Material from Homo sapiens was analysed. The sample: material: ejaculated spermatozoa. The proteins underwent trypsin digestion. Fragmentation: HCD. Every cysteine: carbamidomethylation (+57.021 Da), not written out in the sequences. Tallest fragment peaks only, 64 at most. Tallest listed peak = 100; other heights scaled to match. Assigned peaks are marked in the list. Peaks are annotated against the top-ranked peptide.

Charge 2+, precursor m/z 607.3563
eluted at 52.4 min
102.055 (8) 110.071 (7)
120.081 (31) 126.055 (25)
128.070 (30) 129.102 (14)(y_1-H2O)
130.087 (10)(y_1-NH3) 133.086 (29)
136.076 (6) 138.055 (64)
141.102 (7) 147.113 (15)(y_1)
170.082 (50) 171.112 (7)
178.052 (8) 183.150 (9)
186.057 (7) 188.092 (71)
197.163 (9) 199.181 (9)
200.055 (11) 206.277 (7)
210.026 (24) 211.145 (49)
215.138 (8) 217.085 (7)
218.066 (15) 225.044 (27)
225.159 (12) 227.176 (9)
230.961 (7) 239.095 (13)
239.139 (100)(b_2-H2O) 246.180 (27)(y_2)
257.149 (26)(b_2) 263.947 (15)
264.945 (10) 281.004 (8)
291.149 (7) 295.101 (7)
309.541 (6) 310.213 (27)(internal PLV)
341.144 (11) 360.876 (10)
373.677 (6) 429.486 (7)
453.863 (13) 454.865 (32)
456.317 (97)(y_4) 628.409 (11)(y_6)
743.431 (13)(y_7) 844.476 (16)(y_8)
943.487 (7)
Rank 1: [Acetyl]-TLLTDATPLVK (almost certain, 99%)
PTMs: acetylation on the N-terminus
Chemical formula: C55H96N12O18
Theoretical neutral mass: 1212.6966 Da
Error: +1.2 ppm
Protein: Palmitoyltransferase ZDHHC19 (ZDHHC19, Q8WVZ1)
Species: Homo sapiens